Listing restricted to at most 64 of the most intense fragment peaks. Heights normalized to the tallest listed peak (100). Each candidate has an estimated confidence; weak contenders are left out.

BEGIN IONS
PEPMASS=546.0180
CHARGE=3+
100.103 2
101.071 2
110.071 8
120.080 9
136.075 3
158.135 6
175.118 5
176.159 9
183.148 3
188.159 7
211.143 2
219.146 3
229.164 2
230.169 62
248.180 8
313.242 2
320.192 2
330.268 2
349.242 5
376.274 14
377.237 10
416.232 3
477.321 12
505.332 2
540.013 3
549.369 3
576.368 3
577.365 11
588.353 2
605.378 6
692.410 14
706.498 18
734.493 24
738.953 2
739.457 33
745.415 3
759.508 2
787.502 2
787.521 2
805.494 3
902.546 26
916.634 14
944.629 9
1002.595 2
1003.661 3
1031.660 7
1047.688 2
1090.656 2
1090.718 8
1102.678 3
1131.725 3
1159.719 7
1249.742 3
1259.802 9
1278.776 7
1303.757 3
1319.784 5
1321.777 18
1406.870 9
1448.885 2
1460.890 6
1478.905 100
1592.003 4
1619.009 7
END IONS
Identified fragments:
* 376.274 = y1
* 477.321 = y2
* 605.378 = y3
* 692.410 = y4
* 805.494 = y5
* 902.546 = y6
* 1259.802 = y7
* 377.237 = b1
* 734.493 = b2
* 944.629 = b4
* 1031.660 = b5
* 1159.719 = b6
* 588.353 = y3-NH3
* 349.242 = a1
* 706.498 = a2
* 916.634 = a4
* 1003.661 = a5
* 1131.725 = a6
* 540.013 = p-H2O+++
* 101.071 = Imm-Q
* 120.080 = Imm-F
* 230.169 = intact tag
Suggested sequence: [TMT6plex]-FK[TMT6plex]PLSQTK[TMT6plex] (99%)
Mods: a TMT 6/10/11-plex tag on the N-terminus, a TMT 6/10/11-plex tag on K2 and a TMT 6/10/11-plex tag on K8 | Calculated mass: 1635.0328 Da | Precursor neutral mass: 1635.032 Da

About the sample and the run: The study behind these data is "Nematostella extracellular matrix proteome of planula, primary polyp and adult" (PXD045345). organism=Nematostella vectensis. Conditions of this sample: material: decellularized mesoglea (extracellular matrix). enzyme=trypsin. Instrument: Q Exactive.